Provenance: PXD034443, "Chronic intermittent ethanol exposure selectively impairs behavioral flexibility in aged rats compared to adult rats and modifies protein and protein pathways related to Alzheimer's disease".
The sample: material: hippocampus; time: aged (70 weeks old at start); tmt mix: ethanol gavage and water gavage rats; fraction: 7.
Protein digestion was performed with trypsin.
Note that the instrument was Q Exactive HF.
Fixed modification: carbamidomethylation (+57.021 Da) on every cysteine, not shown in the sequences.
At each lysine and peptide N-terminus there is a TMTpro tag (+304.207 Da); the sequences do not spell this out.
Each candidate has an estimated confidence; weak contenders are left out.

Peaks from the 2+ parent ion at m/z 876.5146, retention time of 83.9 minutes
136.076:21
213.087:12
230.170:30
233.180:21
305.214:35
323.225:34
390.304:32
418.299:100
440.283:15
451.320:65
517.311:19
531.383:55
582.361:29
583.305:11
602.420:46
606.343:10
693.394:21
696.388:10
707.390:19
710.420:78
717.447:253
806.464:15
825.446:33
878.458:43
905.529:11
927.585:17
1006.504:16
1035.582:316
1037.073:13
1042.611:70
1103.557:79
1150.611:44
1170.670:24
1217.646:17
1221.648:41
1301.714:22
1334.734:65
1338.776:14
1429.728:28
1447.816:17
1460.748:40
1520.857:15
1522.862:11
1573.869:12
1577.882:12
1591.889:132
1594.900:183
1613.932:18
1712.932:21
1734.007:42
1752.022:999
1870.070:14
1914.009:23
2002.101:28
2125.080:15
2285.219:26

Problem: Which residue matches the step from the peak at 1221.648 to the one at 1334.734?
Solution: Delta = 113.086; match: leucine or isoleucine (L/I) (residue mass 113.084).

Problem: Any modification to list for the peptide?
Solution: The answer is no.

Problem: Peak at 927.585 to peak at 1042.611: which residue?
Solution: The difference is 115.026, which corresponds to aspartate (D), residue mass 115.027.

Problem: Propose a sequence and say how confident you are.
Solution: ILADPLDQMK, probability 99%

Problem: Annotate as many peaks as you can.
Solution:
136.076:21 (?)
213.087:12 (?)
230.170:30 (?)
233.180:21 (?)
305.214:35 (cleaved tag)
323.225:34 (?)
390.304:32 (a1)
418.299:100 (b1)
440.283:15 (?)
451.320:65 (y1)
517.311:19 (?)
531.383:55 (b2)
582.361:29 (y2)
583.305:11 (?)
602.420:46 (b3)
606.343:10 (?)
693.394:21 (y3-NH3)
696.388:10 (?)
707.390:19 (?)
710.420:78 (y3)
717.447:253 (b4)
806.464:15 (?)
825.446:33 (y4)
878.458:43 (?)
905.529:11 (?)
927.585:17 (b6)
1006.504:16 (?)
1035.582:316 (y6)
1037.073:13 (?)
1042.611:70 (b7)
1103.557:79 (?)
1150.611:44 (y7)
1170.670:24 (b8)
1217.646:17 (?)
1221.648:41 (y8)
1301.714:22 (b9)
1334.734:65 (y9)
1338.776:14 (?)
1429.728:28 (?)
1447.816:17 (?)
1460.748:40 (?)
1520.857:15 (?)
1522.862:11 (?)
1573.869:12 (?)
1577.882:12 (?)
1591.889:132 (?)
1594.900:183 (?)
1613.932:18 (?)
1712.932:21 (?)
1734.007:42 (?)
1752.022:999 (parent)
1870.070:14 (?)
1914.009:23 (?)
2002.101:28 (?)
2125.080:15 (?)
2285.219:26 (?)

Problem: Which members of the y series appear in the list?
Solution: y1, y2, y3, y4, y6, y7, y8 and y9.

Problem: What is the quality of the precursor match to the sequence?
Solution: The computed m/z is 876.5147; the error is therefore -0.1 ppm.

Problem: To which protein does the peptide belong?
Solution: Reticulon-1 (Rtn1, Q64548), residues 179 to 188.